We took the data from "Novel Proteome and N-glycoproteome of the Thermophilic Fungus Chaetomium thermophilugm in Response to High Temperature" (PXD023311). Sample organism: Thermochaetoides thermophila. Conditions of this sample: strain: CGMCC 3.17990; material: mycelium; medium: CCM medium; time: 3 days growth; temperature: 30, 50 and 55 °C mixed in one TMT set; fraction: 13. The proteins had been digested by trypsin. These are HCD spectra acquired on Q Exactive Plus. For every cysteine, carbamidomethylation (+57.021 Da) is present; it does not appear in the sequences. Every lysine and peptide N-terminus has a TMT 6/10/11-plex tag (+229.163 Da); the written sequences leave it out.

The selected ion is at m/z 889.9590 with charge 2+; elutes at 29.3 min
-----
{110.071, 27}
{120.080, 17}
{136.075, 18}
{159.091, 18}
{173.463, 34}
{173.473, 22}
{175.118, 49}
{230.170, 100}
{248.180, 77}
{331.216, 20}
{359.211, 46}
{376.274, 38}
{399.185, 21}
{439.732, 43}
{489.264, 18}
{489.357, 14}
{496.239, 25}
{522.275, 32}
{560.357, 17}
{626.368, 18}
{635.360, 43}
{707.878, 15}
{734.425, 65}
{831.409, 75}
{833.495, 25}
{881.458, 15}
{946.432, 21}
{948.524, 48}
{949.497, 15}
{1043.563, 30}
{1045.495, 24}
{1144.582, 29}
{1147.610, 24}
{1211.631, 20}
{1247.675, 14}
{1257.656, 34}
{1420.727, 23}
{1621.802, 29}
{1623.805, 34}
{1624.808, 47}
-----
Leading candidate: EYLVVDQAVWGDR (confidence 90%)
Elemental formula: C78[13C]4H124N19[15N]O24
Monoisotopic mass: 1777.9202 Da
Precursor mass error: -9.4 ppm
Share of listed intensity explained: 55%
Backbone bonds with an ion: 8 of 12
Source protein: FAD dependent oxidoreductase domain-containing protein (CTHT_0044540, G0S948)
Residues: 197-209
Order taken from the database: Q7-A8, V9-D12
Fragment annotation: 230.170 is cleaved tag; 831.409 is y7; 734.425 is b4; 175.118 is y1; 948.524 is b6; 359.211 is b1; 635.360 is b3; 1257.656 is y11; 522.275 is b2; 1144.582 is y10; 833.495 is b5; 1045.495 is y9; 1147.610 is b8; 1420.727 is y12; 946.432 is y8; 331.216 is a1; 136.075 is imm Y; 159.091 is imm W; 881.458 is prec-NH3 2+